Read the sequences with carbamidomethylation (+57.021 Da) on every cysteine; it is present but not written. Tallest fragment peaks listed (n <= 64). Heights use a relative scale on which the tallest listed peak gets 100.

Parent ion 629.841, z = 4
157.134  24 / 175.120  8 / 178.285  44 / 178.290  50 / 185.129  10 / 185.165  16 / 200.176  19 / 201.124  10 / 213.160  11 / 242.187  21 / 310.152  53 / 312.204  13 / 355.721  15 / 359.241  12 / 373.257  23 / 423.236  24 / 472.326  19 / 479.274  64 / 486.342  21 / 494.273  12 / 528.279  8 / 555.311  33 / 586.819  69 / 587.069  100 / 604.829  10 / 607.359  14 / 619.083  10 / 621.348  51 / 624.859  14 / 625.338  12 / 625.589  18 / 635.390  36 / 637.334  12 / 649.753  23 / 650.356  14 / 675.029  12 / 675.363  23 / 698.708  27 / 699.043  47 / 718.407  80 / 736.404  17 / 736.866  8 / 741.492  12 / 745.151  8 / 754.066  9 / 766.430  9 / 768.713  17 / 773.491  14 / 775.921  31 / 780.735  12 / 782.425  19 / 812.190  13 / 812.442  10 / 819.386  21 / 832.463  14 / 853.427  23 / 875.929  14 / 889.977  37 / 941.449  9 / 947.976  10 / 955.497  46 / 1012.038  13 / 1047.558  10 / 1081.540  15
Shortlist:
1. TAHIALMDIDPTRLEESHIVVR | 99%
Molecular formula: C109H182N32O34S | Calculated mass: 2515.3217 Da | Matched intensity: 63% | From protein: Alpha-galactosidase (melA, P06720) | Organism: Escherichia coli | Observed mass: 2515.335 Da | Order not shown by the fragments: T1-A2, P11-E16
Fragment ions:
587.069  y20++++ isotope
718.407  y12++
586.819  y20++++
479.274  y12+++
310.152  b3+
699.043  y18+++ isotope
955.497  y16++
889.977  y15++
555.311  y14+++
775.921  y13++
698.708  y18+++
423.236  b4+
157.134  int. IA-CO
373.257  y3+
675.363  y17+++ isotope
853.427  b8+
486.342  y4+
625.589  parent-NH3++++
736.404  y19+++
1081.540  b10+
355.721  y6++
607.359  b6+
832.463  y14++
1012.038  y17++
312.204  y5++
494.273  b5+
625.338  parent-H2O++++
675.029  y17+++
637.334  y16+++
185.129  int. IA
1047.558  y18++
528.279  int. RLEE
175.120  y1+
Another precursor seems to contribute: VIMVDHEGNKVDGDQIMYIIAR (4+, m/z 629.82): b2+ 213.160, y3+ 359.241, y4+ 472.326, y5+ 635.390, y6+ 766.430

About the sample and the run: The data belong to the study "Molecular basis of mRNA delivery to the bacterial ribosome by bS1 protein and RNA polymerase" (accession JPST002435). Species: Escherichia coli. The sample: fraction: peptide SEC fraction 7. The enzyme used for digestion was trypsin. Data were collected with HCD fragmentation on Orbitrap Fusion Lumos.